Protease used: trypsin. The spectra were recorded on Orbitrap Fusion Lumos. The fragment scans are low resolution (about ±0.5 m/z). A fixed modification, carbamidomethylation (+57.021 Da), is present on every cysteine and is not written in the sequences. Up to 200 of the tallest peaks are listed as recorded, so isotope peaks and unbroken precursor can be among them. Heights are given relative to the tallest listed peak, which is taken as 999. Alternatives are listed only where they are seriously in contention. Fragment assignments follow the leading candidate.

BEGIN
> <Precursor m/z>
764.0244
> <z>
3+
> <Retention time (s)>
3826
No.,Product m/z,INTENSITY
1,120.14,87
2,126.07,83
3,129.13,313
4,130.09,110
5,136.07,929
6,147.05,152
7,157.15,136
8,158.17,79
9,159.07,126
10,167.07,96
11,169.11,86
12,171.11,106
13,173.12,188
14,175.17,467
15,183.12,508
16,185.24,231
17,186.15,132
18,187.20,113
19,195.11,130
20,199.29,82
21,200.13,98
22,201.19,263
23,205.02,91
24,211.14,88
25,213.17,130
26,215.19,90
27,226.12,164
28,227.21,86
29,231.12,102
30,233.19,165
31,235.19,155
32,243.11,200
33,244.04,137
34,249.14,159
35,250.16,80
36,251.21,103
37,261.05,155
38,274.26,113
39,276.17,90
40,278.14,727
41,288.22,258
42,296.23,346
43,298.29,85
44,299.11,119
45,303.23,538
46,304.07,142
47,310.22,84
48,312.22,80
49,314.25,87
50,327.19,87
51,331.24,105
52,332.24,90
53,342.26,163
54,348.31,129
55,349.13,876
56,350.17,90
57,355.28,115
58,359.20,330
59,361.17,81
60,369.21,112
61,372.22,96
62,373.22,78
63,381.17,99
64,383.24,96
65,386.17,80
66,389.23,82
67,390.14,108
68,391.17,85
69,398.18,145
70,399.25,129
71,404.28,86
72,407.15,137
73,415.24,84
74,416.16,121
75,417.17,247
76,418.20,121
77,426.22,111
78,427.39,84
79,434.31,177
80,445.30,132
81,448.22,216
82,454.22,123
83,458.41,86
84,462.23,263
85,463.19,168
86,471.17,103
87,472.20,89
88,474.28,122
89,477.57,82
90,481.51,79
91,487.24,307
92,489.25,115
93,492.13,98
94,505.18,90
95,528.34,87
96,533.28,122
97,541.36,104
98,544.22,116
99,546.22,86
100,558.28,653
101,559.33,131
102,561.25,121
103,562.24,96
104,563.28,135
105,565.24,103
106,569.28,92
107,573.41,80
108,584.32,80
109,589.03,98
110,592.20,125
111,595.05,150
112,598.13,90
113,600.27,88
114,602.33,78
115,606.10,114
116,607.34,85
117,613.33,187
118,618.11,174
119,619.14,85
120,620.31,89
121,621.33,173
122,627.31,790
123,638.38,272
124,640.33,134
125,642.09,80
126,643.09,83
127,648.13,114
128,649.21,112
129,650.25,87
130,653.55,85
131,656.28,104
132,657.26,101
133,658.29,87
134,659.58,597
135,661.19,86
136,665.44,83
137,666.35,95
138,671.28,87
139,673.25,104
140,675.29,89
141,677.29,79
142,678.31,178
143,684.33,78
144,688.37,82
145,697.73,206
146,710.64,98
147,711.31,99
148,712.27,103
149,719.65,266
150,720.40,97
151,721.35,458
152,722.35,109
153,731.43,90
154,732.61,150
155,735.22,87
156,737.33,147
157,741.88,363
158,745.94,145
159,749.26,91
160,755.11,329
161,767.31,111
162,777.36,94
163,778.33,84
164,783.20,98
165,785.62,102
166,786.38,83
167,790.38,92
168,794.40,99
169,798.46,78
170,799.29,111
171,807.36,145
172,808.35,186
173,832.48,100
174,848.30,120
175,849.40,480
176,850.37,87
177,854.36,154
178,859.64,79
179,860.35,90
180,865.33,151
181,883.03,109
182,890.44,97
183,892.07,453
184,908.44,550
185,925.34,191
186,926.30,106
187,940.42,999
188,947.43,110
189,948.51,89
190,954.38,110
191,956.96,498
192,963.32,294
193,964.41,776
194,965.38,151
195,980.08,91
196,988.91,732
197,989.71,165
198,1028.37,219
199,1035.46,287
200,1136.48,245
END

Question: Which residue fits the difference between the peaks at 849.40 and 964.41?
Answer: Subtraction gives 115.01, which matches the residue mass of aspartate (D) (115.03).

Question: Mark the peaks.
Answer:
- 136.07: imm Y
- 349.13: b3
- 964.41: y8
- 278.14: b2
- 558.28: y5
- 849.40: y7
- 175.17: y1
- 721.35: y6
- 359.20: y3
- 487.24: y4
- 1035.46: y9
- 462.23: b4
- 288.22: y2
- 1136.48: y10
- 808.35: y14^2
- 865.33: y15^2
- 965.38: y8 M+1
- 559.33: y5 M+1
- 561.25: b5
- 722.35: y6 M+1
- 350.17: b3 M+1
- 675.29: b6
- 850.37: y7 M+1
- 642.09: y11^2

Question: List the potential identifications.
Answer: YNAIVNQM[+15.9949]GM[+15.9949]TADQYAQALR - firm, 99%

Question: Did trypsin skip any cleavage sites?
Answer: None.

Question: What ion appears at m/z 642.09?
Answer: It is y11^2 at m/z 642.09: the last 11 residues (MTADQYAQALR), charge 2+.